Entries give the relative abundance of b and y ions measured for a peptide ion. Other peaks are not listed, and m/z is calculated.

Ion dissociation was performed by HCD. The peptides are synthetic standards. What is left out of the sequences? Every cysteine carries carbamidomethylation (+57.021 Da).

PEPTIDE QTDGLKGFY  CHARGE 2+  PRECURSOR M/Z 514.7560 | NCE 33
182.081; I=100 (y1)
230.114; I=8 (b2)
329.150; I=20 (y2)
386.171; I=2 (y3)
402.162; I=1 (b4)
424.219; I=12 (b8²⁺)
514.266; I=72 (y4)
627.350; I=9 (y5)
643.341; I=1 (b6)
684.372; I=27 (y6)
700.362; I=2 (b7)
799.398; I=26 (y7)
900.446; I=8 (y8)

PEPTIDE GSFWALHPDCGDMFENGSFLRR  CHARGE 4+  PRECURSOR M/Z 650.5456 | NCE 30
145.061; I=6 (b2)
175.119; I=7 (y1)
292.129; I=3 (b3)
296.190; I=2 (y4²⁺)
400.198; I=3 (b7²⁺)
425.238; I=7 (y7²⁺)
478.208; I=3 (b4)
489.759; I=2 (y8²⁺)
549.246; I=3 (b5)
563.294; I=5 (y9²⁺)
600.931; I=17 (y15³⁺)
628.814; I=15 (y10²⁺)
646.618; I=24 (y16³⁺)
684.312; I=6 (y17³⁺)
707.991; I=48 (y18³⁺)
714.838; I=4 (y12²⁺)
770.018; I=70 (y19³⁺)
794.853; I=18 (y13²⁺)
799.389; I=8 (b7)
819.041; I=12 (y20³⁺)
852.367; I=9 (y14²⁺)
900.893; I=100 (y15²⁺)
969.423; I=7 (y16²⁺)
1025.965; I=3 (y17²⁺)

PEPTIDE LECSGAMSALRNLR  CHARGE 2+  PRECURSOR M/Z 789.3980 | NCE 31
175.119; I=49 (y1)
243.134; I=20 (b2)
288.203; I=10 (y2)
402.246; I=12 (y3)
403.165; I=15 (b3)
544.803; I=8 (y10²⁺)
558.347; I=3 (y4)
588.319; I=11 (y11²⁺)
618.255; I=6 (b6)
645.800; I=4 (b12²⁺)
668.335; I=100 (y12²⁺)
732.856; I=17 (y13²⁺)
749.296; I=3 (b7)
829.500; I=4 (y7)
960.541; I=4 (y8)
1088.599; I=7 (y10)
1175.631; I=5 (y11)
1176.550; I=7 (b11)
1290.593; I=6 (b12)
1335.662; I=3 (y12)
1403.677; I=18 (b13)

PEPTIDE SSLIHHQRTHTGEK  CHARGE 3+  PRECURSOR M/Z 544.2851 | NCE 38
147.113; I=51 (y1)
175.071; I=33 (b2)
276.155; I=11 (y2)
288.155; I=20 (b3)
333.177; I=25 (y3)
434.225; I=34 (y4)
478.749; I=13 (y8²⁺)
571.283; I=9 (y5)
615.808; I=100 (y10²⁺)
672.350; I=41 (y11²⁺)
728.892; I=21 (y12²⁺)
742.871; I=12 (b13²⁺)
772.408; I=13 (y13²⁺)
828.432; I=12 (y7)
956.491; I=26 (y8)
1093.550; I=37 (y9)

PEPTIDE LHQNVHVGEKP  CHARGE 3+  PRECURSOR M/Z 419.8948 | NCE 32
116.071; I=100 (y1)
244.166; I=7 (y2)
251.150; I=54 (b2)
333.682; I=3 (y6²⁺)
365.193; I=12 (b6²⁺)
373.208; I=1 (y3)
379.209; I=8 (b3)
414.727; I=2 (b7²⁺)
430.230; I=10 (y4)
440.238; I=1 (y8²⁺)
443.238; I=4 (b8²⁺)
493.252; I=11 (b4)
504.267; I=1 (y9²⁺)
507.759; I=3 (b9²⁺)
529.298; I=10 (y5)
571.807; I=1 (b10²⁺)
572.797; I=3 (y10²⁺)
592.320; I=19 (b5)
666.357; I=5 (y6)
729.379; I=6 (b6)
828.448; I=1 (b7)
879.468; I=2 (y8)
885.469; I=1 (b8)
1014.512; I=1 (b9)